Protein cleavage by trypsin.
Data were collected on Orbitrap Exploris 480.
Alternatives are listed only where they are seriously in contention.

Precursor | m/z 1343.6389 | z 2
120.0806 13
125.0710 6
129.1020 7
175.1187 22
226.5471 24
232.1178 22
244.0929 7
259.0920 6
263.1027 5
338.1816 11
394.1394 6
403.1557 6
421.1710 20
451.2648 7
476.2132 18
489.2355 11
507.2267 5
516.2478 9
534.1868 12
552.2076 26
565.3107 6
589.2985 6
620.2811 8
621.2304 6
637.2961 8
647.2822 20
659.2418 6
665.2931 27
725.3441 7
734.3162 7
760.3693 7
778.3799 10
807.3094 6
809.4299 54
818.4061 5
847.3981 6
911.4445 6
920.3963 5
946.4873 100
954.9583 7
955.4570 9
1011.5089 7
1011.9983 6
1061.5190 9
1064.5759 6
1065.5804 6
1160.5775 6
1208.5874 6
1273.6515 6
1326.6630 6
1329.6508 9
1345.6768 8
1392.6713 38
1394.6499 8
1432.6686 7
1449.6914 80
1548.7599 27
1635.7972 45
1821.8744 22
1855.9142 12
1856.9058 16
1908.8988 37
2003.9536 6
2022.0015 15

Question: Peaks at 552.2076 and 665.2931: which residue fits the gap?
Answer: The distance between the peaks is 113.0855, which fits the residue mass of leucine or isoleucine (L/I), 113.0841.

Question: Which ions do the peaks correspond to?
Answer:
mz,ion
175.12,y1 +R
338.18,y2 +Y
451.26,y3 +I
565.31,y4 +N
809.43,y6 +PF
946.49,y7 +H
1061.52,y8 +D
1208.59,y9 +F
1392.67,y11 +PS
1449.69,y12 +G
725.34,y12^2
1548.76,y13 +V
1635.80,y14 +S
818.41,y14^2
1821.87,y15 +W
911.44,y15^2
1908.90,y16 +S
954.96,y16^2
2022.00,y17 +I
1011.51,y17^2
421.17,b4
552.21,b5 +M
665.29,b6 +I
778.38,b7 +I
1432.67,y12-17
2003.95,y17-18
403.16,b4-18
647.28,b6-18
760.37,b7-18
847.40,b8-18
263.10,int. FD
507.23,int. FDMI
120.08,immonium F
955.46,y16^2 13C

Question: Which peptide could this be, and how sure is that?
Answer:
- GTFDMIISWSVGPSFDHPFNIYR	0.99